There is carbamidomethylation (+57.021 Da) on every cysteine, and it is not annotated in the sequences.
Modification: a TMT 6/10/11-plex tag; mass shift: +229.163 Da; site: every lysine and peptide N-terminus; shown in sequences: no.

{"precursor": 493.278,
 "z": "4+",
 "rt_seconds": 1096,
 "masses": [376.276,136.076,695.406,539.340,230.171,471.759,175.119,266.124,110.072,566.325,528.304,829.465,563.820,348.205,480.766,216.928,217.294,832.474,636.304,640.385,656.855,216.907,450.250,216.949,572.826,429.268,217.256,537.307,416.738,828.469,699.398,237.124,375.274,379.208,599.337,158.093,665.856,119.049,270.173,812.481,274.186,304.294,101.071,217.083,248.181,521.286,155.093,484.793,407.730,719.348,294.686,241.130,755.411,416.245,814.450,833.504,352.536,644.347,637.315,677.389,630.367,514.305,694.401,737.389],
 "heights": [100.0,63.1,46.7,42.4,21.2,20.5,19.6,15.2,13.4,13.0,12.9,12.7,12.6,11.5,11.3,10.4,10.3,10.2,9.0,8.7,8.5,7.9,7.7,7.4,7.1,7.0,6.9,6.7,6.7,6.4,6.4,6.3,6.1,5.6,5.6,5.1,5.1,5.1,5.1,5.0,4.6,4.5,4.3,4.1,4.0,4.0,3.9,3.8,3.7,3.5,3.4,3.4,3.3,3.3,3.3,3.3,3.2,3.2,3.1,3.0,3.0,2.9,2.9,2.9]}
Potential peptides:
#1 AQH[Oxidation]LHQLAADTYK (outside chance)
Precursor neutral mass: 1969.083 Da
What each peak is:
immonium Q	101.071
immonium H	110.072
immonium Y	136.076
int. DT	217.083
cleaved tag	230.171
int. HQ	266.124
y2++	270.173
b4++	348.205
y1+	376.276
int. LHQ	379.208
b5-H2O++	407.730
b5++	416.738
b2+	429.268
int. HQLA	450.250
b6-H2O++	471.759
b6++	480.766
b7-H2O++	528.304
b7++	537.307
y2+	539.340
b8-H2O++	563.820
b8++	572.826
b9-H2O++	599.337
y3+	640.385
b10-H2O++	656.855
b10++	665.856
b4-H2O+	677.389
b4+	695.406
y4+	755.411
b5-H2O+	814.450
b5+	832.474

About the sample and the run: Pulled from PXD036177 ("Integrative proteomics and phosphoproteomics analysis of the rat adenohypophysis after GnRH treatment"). The origin of the sample is Rattus norvegicus. Recorded for this sample: material: adenohypophysis; multiplexed conditions: negative control and GnRH (gonadorelin) treated. The digest was prepared with trypsin. How were the spectra acquired? On Q Exactive HF, using HCD.